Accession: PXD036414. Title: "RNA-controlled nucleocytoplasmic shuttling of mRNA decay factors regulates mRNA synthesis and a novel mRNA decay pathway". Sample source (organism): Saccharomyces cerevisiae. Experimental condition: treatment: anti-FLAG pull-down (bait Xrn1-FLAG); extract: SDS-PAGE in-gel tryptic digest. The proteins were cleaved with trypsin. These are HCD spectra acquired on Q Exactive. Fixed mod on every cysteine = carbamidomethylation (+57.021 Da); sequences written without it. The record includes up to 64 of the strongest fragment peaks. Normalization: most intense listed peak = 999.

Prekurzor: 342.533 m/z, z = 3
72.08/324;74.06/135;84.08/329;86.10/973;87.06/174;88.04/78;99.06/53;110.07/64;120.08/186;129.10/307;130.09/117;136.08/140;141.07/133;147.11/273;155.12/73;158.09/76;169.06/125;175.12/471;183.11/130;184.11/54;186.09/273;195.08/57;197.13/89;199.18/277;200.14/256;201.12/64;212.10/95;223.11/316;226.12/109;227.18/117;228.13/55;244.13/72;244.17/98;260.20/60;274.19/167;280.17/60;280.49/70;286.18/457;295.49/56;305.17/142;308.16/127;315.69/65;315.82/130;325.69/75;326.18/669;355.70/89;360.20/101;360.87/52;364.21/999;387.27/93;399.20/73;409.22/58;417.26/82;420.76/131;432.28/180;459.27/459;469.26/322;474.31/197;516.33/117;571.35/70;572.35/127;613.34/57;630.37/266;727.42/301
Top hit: ANLPNVNKR [very strong]
Elemental formula: C43H76N16O13; Theoretical neutral mass: 1024.5778 Da; Bonds covered: 6 of 8; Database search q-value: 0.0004; Organism: Saccharomyces cerevisiae
Peak assignments: immonium V (72.08), immonium K-NH3 (84.08), immonium L/I (86.10), immonium N (87.06), a_2 (158.09), b_2-NH3 (169.06), y_1 (175.12), int PN-CO (184.11), b_2 (186.09), int NL-CO (200.14), int PN (212.10), int NL (228.13), y_5++ (315.69), y_6-NH3++ (355.70), y_6++ (364.21), y_3 (417.26), y_7++ (420.76), y_8-NH3++ (469.26), y_4 (516.33), y_5-NH3 (613.34), y_5 (630.37), y_6 (727.42)